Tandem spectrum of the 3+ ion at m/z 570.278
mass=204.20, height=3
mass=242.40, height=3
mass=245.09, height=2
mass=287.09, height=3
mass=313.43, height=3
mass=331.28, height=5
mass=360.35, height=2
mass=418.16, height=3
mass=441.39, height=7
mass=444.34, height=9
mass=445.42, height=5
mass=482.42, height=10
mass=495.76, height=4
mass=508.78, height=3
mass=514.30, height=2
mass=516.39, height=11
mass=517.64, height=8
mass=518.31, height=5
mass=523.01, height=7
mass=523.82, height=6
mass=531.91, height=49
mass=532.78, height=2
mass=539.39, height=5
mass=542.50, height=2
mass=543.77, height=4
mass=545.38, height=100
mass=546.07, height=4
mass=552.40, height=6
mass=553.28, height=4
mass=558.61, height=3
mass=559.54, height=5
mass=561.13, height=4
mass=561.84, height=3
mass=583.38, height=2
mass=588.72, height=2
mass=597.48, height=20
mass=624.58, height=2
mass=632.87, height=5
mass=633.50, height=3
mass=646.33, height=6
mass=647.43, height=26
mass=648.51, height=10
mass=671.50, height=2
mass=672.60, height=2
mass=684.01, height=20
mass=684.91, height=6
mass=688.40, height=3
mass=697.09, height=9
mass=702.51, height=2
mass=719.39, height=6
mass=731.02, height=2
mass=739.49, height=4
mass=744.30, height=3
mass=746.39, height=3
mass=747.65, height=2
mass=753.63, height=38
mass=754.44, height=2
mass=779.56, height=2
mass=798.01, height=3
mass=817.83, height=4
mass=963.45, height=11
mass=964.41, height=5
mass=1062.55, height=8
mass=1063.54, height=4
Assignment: KEENFADEVMAQIKG
Match confidence: firm
Theoretical neutral mass: 1707.8138 Da; Matched intensity: 54%; Bonds covered: 8 of 14; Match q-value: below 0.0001
Matched peaks: {"204.20": "y2", "482.42": "b8^2", "495.76": "y9^2", "516.39": "y5", "545.38": "b14^3", "597.48": "b10^2", "632.87": "b11^2", "647.43": "y6", "648.51": "y6 13C", "697.09": "b12^2", "719.39": "b6", "746.39": "y7", "753.63": "b13^2", "963.45": "b8", "964.41": "b8 13C", "1062.55": "b9", "1063.54": "b9 13C"}

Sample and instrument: Species listed for the study: Bathymodiolus thermophilus and Bathymodiolus azoricus. The sample: material: gill tissue. The proteins were cleaved with trypsin. Fragment masses are of low resolution, good to about 0.5 m/z.